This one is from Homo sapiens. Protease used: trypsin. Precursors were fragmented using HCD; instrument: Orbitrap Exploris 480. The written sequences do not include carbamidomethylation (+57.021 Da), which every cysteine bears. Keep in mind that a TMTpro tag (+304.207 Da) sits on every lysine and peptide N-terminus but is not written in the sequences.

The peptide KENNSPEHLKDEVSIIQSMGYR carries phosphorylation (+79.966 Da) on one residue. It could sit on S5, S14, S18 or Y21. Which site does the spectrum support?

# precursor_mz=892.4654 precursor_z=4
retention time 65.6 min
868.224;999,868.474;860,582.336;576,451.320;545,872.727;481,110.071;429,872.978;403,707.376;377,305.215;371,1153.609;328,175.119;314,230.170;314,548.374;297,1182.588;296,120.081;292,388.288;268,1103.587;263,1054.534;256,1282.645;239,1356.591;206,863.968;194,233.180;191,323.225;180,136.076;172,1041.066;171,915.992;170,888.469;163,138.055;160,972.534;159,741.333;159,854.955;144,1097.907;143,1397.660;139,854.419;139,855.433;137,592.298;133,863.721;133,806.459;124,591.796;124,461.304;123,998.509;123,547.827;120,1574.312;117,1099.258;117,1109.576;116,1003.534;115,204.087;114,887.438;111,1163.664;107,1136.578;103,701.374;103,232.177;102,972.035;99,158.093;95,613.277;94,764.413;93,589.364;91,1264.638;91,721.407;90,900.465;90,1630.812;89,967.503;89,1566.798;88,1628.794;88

S5 is the site: KENNS[+79.9663]PEHLKDEVSIIQSMGYR. S5 fits y9 at 1054.534, y10 at 1153.609 and y11 at 1282.645; the alternative, S14, fails to. The ion evidence from y9 at 1054.534, y10 at 1153.609 and y11 at 1282.645 matches a modified S5 and not a modification on S18. What is seen for y9 at 1054.534, y10 at 1153.609 and y11 at 1282.645 fits S5 and does not fit Y21.

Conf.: 99%
What each peak is: 175.119 is y1, 613.277 is y5, 741.333 is y6, 854.419 is y7, 967.503 is y8, 1054.534 is y9, 1153.609 is y10, 1282.645 is y11, 1397.660 is y12, 972.035 is y14 2+, 547.827 is b4 2+, 158.093 is y1-NH3, 1136.578 is y10-NH3, 1264.638 is y11-H2O, 1163.664 is b5-H3PO4, 582.336 is b5-H3PO4 2+, 110.071 is immonium H, 136.076 is immonium Y, 305.215 is intact tag, 972.534 is y14 2+ 13C